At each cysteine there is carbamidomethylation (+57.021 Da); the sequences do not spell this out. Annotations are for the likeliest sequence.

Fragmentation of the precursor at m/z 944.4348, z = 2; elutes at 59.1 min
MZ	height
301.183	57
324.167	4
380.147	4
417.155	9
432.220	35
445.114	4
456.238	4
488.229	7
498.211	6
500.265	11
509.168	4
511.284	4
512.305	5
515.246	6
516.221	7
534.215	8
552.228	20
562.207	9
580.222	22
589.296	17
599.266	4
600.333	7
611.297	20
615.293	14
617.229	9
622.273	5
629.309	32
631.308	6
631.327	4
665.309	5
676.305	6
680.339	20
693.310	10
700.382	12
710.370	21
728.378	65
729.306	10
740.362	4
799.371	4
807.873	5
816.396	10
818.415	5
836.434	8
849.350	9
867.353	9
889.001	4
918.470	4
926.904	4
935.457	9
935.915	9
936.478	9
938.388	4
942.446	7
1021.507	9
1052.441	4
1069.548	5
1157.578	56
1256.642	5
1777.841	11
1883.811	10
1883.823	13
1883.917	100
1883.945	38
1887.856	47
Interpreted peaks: -
Sequence: no reliable match

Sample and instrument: Digestion was done with trypsin.